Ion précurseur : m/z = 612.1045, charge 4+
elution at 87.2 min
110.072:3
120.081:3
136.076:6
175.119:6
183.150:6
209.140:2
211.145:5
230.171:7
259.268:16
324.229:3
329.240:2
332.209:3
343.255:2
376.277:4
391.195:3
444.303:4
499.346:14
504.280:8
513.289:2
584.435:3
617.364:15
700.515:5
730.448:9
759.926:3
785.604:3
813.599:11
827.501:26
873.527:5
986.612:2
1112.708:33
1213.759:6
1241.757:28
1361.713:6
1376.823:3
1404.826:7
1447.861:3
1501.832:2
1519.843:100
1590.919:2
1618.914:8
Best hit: [TMT6plex]-LK[TMT6plex]LPSDEYDVPLLITDR, 0.99
Mods: a TMT 6/10/11-plex tag on the N-terminus and a TMT 6/10/11-plex tag on K2
Monoisotopic mass: 2444.3932 Da
Mass error: -1.8 ppm
Explained intensity: 84%
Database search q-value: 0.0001
Protein match: Laccase (cotA, P07788)
Residues: 182-198
Taxon: Bacillus subtilis
Neutral mass: 2444.389 Da
Ions assigned:
110.072:3 "unassigned"
120.081:3 "unassigned"
136.076:6 "imm(Y)"
175.119:6 "y1"
183.150:6 "LP-CO internal"
209.140:2 "unassigned"
211.145:5 "LP internal"
230.171:7 "intact tag"
259.268:16 "unassigned"
324.229:3 "PLL internal"
329.240:2 "unassigned"
332.209:3 "unassigned"
343.255:2 "b1"
376.277:4 "unassigned"
391.195:3 "y3"
444.303:4 "unassigned"
499.346:14 "b5^2+"
504.280:8 "y4"
513.289:2 "unassigned"
584.435:3 "unassigned"
617.364:15 "y5"
700.515:5 "b2"
730.448:9 "y6"
759.926:3 "unassigned"
785.604:3 "a3"
813.599:11 "b3"
827.501:26 "y7"
873.527:5 "unassigned"
986.612:2 "unassigned"
1112.708:33 "b6"
1213.759:6 "a7"
1241.757:28 "b7"
1361.713:6 "unassigned"
1376.823:3 "a8"
1404.826:7 "b8"
1447.861:3 "unassigned"
1501.832:2 "b9-H2O"
1519.843:100 "b9"
1590.919:2 "a10"
1618.914:8 "b10"

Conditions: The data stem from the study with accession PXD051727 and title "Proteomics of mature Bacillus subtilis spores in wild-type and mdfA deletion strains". The sample material stems from Bacillus subtilis PY79. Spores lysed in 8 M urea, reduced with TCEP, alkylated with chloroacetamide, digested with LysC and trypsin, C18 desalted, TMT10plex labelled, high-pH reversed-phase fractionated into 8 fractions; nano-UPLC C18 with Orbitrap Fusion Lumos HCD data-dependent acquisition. Sample details: strain: PY79; material: mature spores; extract: high pH reversed-phase peptide fraction; fraction: 4. Protein cleavage by trypsin.